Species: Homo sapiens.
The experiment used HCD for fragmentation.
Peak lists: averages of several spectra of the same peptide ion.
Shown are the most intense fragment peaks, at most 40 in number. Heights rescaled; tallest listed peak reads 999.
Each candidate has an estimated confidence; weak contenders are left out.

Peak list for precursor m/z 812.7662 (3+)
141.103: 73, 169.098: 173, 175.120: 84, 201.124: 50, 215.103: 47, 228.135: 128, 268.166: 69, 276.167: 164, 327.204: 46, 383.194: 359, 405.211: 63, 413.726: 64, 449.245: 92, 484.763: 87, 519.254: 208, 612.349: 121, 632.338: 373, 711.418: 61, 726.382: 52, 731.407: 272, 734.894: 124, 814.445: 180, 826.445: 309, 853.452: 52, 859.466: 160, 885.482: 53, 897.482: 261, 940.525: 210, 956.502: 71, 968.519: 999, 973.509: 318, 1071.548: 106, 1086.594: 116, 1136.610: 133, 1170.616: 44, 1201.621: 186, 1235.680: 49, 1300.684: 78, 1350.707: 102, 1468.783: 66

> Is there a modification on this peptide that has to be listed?
The answer is no.

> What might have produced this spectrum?
RLNVEVDAAPAVDLNQVLNETR
Confidence in the match: very strong

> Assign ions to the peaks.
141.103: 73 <int. AP-28>, 169.098: 173 <int. AP>, 175.120: 84 <y1>, 201.124: 50 <?>, 215.103: 47 <int. VD>, 228.135: 128 <int. LN>, 268.166: 69 <int. PAV>, 276.167: 164 <y2>, 327.204: 46 <int. LNV>, 383.194: 359 <int. PAVD>, 405.211: 63 <y3>, 413.726: 64 <b7^2>, 449.245: 92 <b8^2>, 484.763: 87 <b9^2>, 519.254: 208 <y4>, 612.349: 121 <b5>, 632.338: 373 <y5>, 711.418: 61 <b6>, 726.382: 52 <y13-17^2>, 731.407: 272 <y6>, 734.894: 124 <y13^2>, 814.445: 180 <?>, 826.445: 309 <b7>, 853.452: 52 <b16^2>, 859.466: 160 <y7>, 885.482: 53 <?>, 897.482: 261 <b8>, 940.525: 210 <a9>, 956.502: 71 <?>, 968.519: 999 <b9>, 973.509: 318 <y8>, 1071.548: 106 <?>, 1086.594: 116 <y9>, 1136.610: 133 <b11>, 1170.616: 44 <?>, 1201.621: 186 <y10>, 1235.680: 49 <b12>, 1300.684: 78 <y11>, 1350.707: 102 <b13>, 1468.783: 66 <y13>

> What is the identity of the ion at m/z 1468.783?
For m/z 1468.783, the assignment is y13: the last 13 residues (PAVDLNQVLNETR), charge 1+.

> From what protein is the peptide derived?
Keratin, type I cuticular Ha3-II (KRT33B, Q14525), residues 208 to 229.

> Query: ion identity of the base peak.
m/z 968.519 is labelled b9, which refers to the first 9 residues (RLNVEVDAA), charge 1+.